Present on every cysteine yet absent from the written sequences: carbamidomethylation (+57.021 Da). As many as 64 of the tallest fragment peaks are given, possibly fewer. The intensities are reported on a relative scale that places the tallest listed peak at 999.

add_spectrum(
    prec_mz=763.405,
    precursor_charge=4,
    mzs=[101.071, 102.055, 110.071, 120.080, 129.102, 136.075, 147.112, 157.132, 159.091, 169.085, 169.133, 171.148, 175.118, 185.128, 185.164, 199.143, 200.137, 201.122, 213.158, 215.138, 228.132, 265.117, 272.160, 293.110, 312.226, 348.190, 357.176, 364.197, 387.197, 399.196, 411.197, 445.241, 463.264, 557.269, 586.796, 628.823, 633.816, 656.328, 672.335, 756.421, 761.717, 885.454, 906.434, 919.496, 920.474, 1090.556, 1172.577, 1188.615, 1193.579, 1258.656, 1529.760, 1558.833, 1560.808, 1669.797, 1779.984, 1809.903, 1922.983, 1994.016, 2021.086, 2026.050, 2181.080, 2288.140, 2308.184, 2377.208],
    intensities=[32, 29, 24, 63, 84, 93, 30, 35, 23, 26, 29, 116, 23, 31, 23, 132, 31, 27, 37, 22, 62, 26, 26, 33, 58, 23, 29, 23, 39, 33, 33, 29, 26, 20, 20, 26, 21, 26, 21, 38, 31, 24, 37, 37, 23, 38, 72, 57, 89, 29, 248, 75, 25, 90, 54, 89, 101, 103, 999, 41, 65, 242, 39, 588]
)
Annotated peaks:
147.112 y1 +K
1193.579 y10
1809.903 y17
1922.983 y18 +I
1994.016 y19 +A
1090.556 y20^2 +W
1188.615 y22^2 +PV
199.143 b2 +VV
312.226 b3 +L
129.102 y1-H2O
171.148 a2
272.160 IGT internal
348.190 LAY internal
357.176 QEV internal
101.071 immonium Q
102.055 immonium E
110.071 immonium H
136.075 immonium Y
159.091 immonium W
Peptide call: VVLAYEPVWAIGTGKTATPQQAQEVHEK [90%]
Modified residues: none | Formula: C138H216N36O42 | Calculated monoisotopic mass: 3049.5873 Da | Explained intensity: 25% | Order not shown by the fragments: A4-E6, P7-V8, G12-T18, P19-E27

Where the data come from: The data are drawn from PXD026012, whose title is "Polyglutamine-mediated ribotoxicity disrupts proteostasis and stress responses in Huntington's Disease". The study covers Homo sapiens and Mus musculus. Recorded for this sample: method: HCD, Orbitrap MS/MS peak list (MaxQuant). Cleavage enzyme: trypsin. Note that fragments of known charge are reported as if singly charged.